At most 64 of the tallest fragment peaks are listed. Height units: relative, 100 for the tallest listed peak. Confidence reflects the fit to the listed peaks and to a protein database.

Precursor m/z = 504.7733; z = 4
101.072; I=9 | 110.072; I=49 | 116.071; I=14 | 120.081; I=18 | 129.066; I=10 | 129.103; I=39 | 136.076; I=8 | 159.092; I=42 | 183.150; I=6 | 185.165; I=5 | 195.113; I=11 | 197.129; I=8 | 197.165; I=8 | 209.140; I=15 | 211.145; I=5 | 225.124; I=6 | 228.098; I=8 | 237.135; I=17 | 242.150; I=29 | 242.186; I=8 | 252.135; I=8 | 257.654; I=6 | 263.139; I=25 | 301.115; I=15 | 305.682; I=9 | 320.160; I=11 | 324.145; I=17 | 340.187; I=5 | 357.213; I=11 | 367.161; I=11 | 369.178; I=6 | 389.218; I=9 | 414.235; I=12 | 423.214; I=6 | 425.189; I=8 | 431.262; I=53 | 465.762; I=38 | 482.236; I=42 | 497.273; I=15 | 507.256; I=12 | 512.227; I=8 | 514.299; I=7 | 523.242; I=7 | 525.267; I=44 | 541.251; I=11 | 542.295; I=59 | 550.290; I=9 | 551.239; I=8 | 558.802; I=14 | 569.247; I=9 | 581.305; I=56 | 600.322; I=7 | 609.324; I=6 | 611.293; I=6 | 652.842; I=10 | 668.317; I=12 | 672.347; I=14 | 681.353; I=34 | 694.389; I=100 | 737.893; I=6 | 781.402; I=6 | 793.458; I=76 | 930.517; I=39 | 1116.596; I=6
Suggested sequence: KLDGQLGSTWHVIVGRSY, probability 99%
Modifications: none
Theoretical neutral mass: 2015.0589 Da
Mass error: +2.6 ppm
Share of listed intensity explained: 71%
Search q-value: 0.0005
Annotation:
imm. Q: 101.072
imm. H: 110.072
imm. Y: 136.076
imm. W: 159.092
internal HV-CO: 209.140
internal HV: 237.135
internal QL: 242.150
b2: 242.186
b5-NH3 2+: 263.139
internal DGQ: 301.115
internal WH: 324.145
b3-NH3: 340.187
b3: 357.213
b4: 414.235
internal WHV: 423.214
y8 2+: 465.762
y4: 482.236
internal STWH: 512.227
a5: 514.299
b5-NH3: 525.267
b5: 542.295
y9-NH3 2+: 550.290
y9 2+: 558.802
y5: 581.305
y10-H2O 2+: 600.322
y10 2+: 609.324
y11 2+: 652.842
y12-H2O 2+: 672.347
y12 2+: 681.353
y6: 694.389
y13 2+: 737.893
y7: 793.458
y8: 930.517
y9: 1116.596

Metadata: The sample comes from Macrostomum lignano. Sample details: strain: DV1; material: tail tissue; extract: deglycosylated. Cleaved with Lys-N. The mass spectrometer used was Q Exactive, with HCD as the fragmentation method.